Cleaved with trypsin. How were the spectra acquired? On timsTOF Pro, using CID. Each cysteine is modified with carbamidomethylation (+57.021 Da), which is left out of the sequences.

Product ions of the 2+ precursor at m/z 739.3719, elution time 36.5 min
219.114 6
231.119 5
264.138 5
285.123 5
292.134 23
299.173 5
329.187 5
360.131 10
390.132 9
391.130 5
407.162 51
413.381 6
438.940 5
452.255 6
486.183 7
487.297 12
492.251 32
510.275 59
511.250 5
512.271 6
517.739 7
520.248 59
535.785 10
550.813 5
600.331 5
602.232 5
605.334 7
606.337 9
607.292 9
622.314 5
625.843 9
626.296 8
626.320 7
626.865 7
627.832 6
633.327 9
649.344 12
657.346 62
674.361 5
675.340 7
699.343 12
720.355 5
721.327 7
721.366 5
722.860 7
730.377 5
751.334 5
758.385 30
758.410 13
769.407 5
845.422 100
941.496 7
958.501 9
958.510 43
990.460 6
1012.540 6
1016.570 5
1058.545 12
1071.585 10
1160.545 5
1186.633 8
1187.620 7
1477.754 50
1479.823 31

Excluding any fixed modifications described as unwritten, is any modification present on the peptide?
No, none to report.

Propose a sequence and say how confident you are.
YQDLISTFPHEK (0.99)

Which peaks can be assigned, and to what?
y7 845.42, y5 657.35, b4 520.25, y4 510.28, b3 407.16, p 1477.75, y4-H2O 492.25, y6 758.39, b2 292.13, y11-NH3++ 649.34, y9 1071.59, b3-NH3 390.13, b5 633.33, y8 958.50, y10 1186.63, a5 605.33, y8-NH3 941.50, p-H2O++ 730.38, a2 264.14, b6 720.36

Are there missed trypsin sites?
Zero missed sites.

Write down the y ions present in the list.
y4, y5, y6, y7, y8, y9 and y10.

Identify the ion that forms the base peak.
The identity of the m/z 845.422 peak is y7: the last 7 residues (STFPHEK), charge 1+.

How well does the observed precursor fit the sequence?
Computed m/z 739.3697, giving +2.9 ppm error.